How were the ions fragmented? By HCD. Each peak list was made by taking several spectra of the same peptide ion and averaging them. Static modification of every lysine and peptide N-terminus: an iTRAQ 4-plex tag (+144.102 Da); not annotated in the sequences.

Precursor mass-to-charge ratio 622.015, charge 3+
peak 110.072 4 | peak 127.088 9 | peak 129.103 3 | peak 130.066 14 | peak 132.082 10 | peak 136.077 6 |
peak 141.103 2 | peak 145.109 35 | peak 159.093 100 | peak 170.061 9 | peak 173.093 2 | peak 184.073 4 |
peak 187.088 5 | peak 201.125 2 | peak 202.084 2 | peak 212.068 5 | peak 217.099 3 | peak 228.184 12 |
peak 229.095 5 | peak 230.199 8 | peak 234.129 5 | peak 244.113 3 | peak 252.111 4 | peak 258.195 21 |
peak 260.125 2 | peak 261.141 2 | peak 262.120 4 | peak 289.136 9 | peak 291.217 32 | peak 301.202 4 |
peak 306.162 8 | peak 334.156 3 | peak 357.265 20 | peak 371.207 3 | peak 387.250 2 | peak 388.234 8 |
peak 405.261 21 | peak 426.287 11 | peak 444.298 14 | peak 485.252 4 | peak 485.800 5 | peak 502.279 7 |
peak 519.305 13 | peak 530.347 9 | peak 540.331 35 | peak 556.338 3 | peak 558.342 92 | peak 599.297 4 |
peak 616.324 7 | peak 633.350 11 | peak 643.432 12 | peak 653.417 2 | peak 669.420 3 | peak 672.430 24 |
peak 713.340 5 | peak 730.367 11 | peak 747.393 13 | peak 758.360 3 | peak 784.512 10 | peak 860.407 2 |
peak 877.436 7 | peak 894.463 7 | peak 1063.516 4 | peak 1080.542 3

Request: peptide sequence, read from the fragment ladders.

The precursor ion at m/z 622.015 carries charge 3+, so its neutral mass is 1863.023 Da.

Here is the y series, read from the C-terminus and starting from water plus a proton (19.018):
y1 291.217: +272.199 = K(+144.10)
y2 405.261: +114.044 = N
y3 519.305: +114.044 = N
y4 633.350: +114.045 = N
y5 747.393: +114.043 = N
y6 894.463: +147.070 = F
y7 1080.542: +186.079 = W
Delta mass, final y ion to intact peptide (MH+): 783.49 = residues left unassigned

From the N-terminus, the b series, with one proton (1.007) as its origin:
b1 258.195: +257.188 = L/I with the terminal +144.10
b2 357.265: +99.070 = V
b3 444.298: +87.033 = S
b4 558.342: +114.044 = N
b6 784.512: +226.170 = a gap consistent with L/I + L/I

From these steps alone: LVSN[gap 226.170]WFNNNNK. Read L as L or I.

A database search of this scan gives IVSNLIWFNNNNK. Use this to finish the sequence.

Gap 226.170 -> LI (226.168)
Its calculated mass is 1863.025 Da, and the precursor gives 1863.023.

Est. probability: 0.99
Peaks accounted for: 145.109 cleaved tag, 159.093 imm. W, 184.073 internal SN-H2O, 202.084 internal SN, 229.095 internal NN, 230.199 a1, 234.129 internal FN-CO, 258.195 b1, 262.120 internal FN, 291.217 y1, 306.162 internal WF-CO, 334.156 internal WF, 357.265 b2, 387.250 y2-H2O, 388.234 y2-NH3, 405.261 y2, 426.287 b3-H2O, 444.298 b3, 502.279 y3-NH3, 519.305 y3, 530.347 a4, 540.331 b4-H2O, 558.342 b4, 633.350 y4, 653.417 b5-H2O, 730.367 y5-NH3, 747.393 y5, 784.512 b6, 877.436 y6-NH3, 894.463 y6, 1063.516 y7-NH3, 1080.542 y7